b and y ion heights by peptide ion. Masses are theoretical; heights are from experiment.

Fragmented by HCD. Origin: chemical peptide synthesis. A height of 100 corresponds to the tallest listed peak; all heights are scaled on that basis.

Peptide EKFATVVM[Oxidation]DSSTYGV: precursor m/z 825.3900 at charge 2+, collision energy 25
118.086 8 y1
175.108 43 y2
258.145 11 b2
338.171 100 y3
405.213 14 b3
439.219 16 y4
476.250 27 b4
526.251 8 y5
562.768 14 b10++
577.298 16 b5
606.284 6 b11++
613.283 8 y6
656.808 12 b12++
676.366 50 b6
728.310 6 y7
738.340 16 b13++
766.851 17 b14++
775.435 41 b7
875.345 36 y8
922.470 15 b8
974.414 41 y9
1037.497 14 b9
1073.482 7 y10
1124.529 18 b10
1174.530 7 y11
1211.561 18 b11
1312.609 47 b12
1392.635 3 y13
1475.672 8 b13
1532.694 6 b14

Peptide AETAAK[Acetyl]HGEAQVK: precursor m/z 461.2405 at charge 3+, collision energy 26
147.113 5 y1
201.087 25 b2
246.181 3 y2
302.135 3 b3
384.704 5 y7++
445.277 3 y4
469.756 9 y8++
505.275 25 y9++
540.793 28 y10++
574.320 1 y5
591.317 100 y11++
631.341 11 y6
655.839 9 y12++
768.400 11 y7
808.395 1 b8
938.505 2 y8
1009.543 2 y9

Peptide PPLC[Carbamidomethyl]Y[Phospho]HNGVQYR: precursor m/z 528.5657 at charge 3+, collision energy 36
175.119 100 y1
338.182 27 y2
437.220 7 y7++
466.241 41 y3
510.194 30 b8++
565.309 9 y4
622.331 72 y5
638.750 50 y9++
695.292 46 y10++
736.374 86 y6
743.818 39 y11++
848.316 10 b6
873.433 25 y7
1276.493 6 y9

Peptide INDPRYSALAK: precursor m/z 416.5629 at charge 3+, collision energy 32
147.113 38 y1
218.150 23 y2
228.134 6 b2
331.234 3 y3
343.161 7 b3
453.264 100 y8++
567.799 8 y10++
652.366 2 y6
905.520 3 y8
917.448 5 b8

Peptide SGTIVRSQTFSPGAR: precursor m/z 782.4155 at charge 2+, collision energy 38
145.061 3 b2
175.119 100 y1
246.108 77 b3
359.193 29 b4
400.230 57 y4
487.262 26 y5
603.323 6 y11++
614.362 19 b6
634.331 23 y6
659.865 6 y12++
701.394 6 b7
735.378 28 y7
863.437 22 y8
930.500 23 b9
950.469 94 y9
1077.569 18 b10
1164.601 50 b11
1318.675 5 b13